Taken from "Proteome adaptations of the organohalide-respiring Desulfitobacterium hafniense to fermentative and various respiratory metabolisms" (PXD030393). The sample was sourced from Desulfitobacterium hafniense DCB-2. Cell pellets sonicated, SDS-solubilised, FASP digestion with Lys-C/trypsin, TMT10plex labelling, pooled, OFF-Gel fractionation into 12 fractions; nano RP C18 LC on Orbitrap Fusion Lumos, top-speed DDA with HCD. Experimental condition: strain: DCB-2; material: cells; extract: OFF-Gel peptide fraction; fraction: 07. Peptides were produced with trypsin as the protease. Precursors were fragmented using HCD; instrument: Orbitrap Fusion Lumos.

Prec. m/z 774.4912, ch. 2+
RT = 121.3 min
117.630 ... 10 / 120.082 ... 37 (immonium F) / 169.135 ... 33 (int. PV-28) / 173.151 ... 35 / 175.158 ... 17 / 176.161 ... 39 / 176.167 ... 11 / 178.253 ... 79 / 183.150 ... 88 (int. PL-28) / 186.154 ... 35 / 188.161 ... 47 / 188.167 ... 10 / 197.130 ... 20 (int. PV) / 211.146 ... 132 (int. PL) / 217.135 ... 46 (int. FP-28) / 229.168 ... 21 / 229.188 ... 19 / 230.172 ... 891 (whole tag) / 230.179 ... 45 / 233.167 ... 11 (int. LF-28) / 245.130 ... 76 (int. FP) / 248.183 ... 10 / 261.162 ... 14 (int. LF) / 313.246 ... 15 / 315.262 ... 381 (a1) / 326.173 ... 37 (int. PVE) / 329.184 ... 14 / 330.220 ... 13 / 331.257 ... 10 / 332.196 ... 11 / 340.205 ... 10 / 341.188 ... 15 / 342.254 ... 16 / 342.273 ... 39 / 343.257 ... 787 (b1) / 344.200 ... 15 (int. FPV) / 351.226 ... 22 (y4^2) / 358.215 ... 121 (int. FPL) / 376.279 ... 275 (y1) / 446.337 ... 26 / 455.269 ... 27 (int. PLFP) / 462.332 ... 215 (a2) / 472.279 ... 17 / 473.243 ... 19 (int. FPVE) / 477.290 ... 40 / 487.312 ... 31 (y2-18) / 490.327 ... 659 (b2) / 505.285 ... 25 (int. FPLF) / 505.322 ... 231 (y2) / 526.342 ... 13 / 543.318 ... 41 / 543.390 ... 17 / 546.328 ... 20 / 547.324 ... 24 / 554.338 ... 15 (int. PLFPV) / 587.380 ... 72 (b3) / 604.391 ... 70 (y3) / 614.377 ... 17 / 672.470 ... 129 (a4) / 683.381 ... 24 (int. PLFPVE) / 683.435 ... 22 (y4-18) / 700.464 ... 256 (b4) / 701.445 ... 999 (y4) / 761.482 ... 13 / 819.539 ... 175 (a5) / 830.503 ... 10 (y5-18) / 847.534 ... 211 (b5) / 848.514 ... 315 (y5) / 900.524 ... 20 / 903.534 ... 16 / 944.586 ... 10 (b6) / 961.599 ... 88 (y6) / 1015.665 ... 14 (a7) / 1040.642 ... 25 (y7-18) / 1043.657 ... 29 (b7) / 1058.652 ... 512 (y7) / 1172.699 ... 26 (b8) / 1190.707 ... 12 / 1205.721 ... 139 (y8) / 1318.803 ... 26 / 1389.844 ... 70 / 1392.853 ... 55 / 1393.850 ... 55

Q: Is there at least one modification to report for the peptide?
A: Yes, the peptide is modified: a TMT 6/10/11-plex tag on the N-terminus and a TMT 6/10/11-plex tag on K9.

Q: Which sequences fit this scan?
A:
1) (+229.16)-LFPLFPVEK(+229.16) [99%]

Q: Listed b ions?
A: b1, b2, b3, b4, b5, b6, b7 and b8.

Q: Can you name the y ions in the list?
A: y1, y2, y3, y4, y5, y6, y7 and y8.